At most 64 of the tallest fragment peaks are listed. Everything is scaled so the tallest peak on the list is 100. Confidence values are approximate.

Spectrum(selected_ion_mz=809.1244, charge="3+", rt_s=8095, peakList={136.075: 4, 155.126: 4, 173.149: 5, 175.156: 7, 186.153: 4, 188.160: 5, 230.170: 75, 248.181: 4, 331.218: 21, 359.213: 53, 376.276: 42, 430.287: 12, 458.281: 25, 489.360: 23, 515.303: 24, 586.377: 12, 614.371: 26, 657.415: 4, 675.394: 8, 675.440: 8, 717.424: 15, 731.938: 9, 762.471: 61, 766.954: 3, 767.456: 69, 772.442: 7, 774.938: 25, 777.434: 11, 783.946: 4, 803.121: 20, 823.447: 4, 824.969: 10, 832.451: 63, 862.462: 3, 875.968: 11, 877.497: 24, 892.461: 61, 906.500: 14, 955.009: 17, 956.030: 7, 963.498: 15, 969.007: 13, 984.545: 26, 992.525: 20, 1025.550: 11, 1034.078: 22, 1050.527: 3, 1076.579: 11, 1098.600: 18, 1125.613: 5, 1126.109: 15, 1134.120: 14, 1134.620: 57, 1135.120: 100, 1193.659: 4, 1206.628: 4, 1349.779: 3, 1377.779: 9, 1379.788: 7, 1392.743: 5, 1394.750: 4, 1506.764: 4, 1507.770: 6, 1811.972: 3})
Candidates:
* (+229.16)-EVGVYDALK(+229.16)DDSWLK(+229.16) | almost certain
Error: +0.2 ppm | Explained intensity: 73% | Source protein: Malate dehydrogenase, cytoplasmic (MDH1, Q7YRU4) | Position in protein: 206-220 | Observed mass: 2424.351 Da | Residues whose order the peaks leave open: none
Peak annotations: 376.276 [y1], 489.360 [y2], 675.440 [y3], 762.471 [y4], 877.497 [y5], 992.525 [y6], 1349.779 [y7], 675.394 [y7²⁺], 731.938 [y8²⁺], 767.456 [y9²⁺], 824.969 [y10²⁺], 906.500 [y11²⁺], 956.030 [y12²⁺], 984.545 [y13²⁺], 1034.078 [y14²⁺], 359.213 [b1], 458.281 [b2], 515.303 [b3], 614.371 [b4], 777.434 [b5], 892.461 [b6], 963.498 [b7], 1076.579 [b8], 717.424 [b9²⁺], 774.938 [b10²⁺], 832.451 [b11²⁺], 875.968 [b12²⁺], 969.007 [b13²⁺], 1025.550 [b14²⁺], 823.447 [b11-H2O²⁺], 331.218 [a1], 430.287 [a2], 586.377 [a4], 803.121 [prec-H2O³⁺], 657.415 [int. DALK(+229.16)], 136.075 [immonium Y], 230.170 [cleaved tag]

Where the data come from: Sample origin: Felis catus. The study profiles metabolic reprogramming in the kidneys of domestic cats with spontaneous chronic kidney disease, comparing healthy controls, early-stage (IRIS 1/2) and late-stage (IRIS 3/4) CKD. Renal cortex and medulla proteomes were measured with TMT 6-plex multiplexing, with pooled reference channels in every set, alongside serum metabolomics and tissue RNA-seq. Sample details: material: kidney medulla. Proteolytic enzyme: trypsin. What were the spectra measured on? Orbitrap Fusion Lumos.